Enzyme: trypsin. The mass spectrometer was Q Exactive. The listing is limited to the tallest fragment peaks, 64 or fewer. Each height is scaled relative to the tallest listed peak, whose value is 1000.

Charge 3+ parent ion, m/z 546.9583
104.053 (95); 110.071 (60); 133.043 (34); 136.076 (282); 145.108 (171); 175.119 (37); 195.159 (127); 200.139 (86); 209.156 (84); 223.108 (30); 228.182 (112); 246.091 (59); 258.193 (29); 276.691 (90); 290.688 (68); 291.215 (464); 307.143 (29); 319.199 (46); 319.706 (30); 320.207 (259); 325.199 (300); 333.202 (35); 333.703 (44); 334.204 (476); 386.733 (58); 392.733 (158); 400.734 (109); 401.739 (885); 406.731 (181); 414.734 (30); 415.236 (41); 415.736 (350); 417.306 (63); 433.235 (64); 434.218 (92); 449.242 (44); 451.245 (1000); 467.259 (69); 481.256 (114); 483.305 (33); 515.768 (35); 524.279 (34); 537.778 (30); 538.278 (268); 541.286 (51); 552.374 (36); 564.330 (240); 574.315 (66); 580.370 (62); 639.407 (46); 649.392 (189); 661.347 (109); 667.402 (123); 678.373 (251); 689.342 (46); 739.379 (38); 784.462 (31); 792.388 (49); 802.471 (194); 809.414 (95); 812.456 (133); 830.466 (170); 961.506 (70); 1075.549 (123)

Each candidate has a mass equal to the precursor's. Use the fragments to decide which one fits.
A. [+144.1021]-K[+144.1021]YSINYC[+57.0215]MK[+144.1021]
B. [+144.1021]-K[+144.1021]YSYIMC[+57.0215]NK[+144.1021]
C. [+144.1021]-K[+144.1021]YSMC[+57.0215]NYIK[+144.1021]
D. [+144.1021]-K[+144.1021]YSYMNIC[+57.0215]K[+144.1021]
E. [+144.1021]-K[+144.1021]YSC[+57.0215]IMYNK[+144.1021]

[+144.1021]-K[+144.1021]YSYMNIC[+57.0215]K[+144.1021], choice D. Count of matched b and y ions: 7 for A, 10 for B, 7 for C, 17 for D and 9 for E.

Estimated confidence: probable, 90%
Peak labels: 104.05 (immonium M), 133.04 (immonium C(cam)), 136.08 (immonium Y), 145.11 (tag ion), 209.16 (b1 2+), 246.09 (int. MN), 290.69 (b2 2+), 291.22 (y1), 325.20 (b3-H2O 2+), 334.20 (b3 2+), 406.73 (b4-H2O 2+), 415.74 (b4 2+), 417.31 (b1), 433.24 (y2-H2O), 434.22 (y2-NH3), 451.25 (y2), 481.26 (b5 2+), 538.28 (b6 2+), 541.29 (p-NH3 3+), 552.37 (a2), 564.33 (y3), 580.37 (b2), 639.41 (a3), 649.39 (b3-H2O), 661.35 (y4-NH3), 667.40 (b3), 678.37 (y4), 792.39 (y5-NH3), 802.47 (a4), 809.41 (y5), 812.46 (b4-H2O), 830.47 (b4), 961.51 (b5), 1075.55 (b6)